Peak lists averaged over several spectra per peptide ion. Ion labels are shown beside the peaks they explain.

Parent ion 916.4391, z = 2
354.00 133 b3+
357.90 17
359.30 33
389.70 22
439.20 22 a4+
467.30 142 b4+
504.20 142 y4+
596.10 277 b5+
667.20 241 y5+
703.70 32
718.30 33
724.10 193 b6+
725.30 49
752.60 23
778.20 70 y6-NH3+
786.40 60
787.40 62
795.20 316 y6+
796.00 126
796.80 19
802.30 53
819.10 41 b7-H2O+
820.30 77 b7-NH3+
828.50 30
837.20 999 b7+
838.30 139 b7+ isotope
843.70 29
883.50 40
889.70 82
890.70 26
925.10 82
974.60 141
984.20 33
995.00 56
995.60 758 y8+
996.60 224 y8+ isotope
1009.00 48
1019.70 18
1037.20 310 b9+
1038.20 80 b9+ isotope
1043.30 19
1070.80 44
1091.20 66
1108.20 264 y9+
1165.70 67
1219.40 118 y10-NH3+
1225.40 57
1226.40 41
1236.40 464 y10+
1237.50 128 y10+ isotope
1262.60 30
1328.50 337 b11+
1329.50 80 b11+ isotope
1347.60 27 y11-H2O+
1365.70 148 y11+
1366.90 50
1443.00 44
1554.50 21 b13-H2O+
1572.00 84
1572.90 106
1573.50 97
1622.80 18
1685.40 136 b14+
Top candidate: Q[Gln->pyro-Glu]NQLEQLAEQYDELK
Confidence: almost certain, 99%
Modifications: cyclisation to pyroglutamate on Q1; Monoisotopic mass: 1830.8636 Da; Taxon: Escherichia coli; Residues the ladder does not order: Q1-Q3, A8-E9, D12-L14

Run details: The sample was obtained from Escherichia coli. Peptide fragmentation: CID. Expect fragment mass errors of up to 0.5 m/z.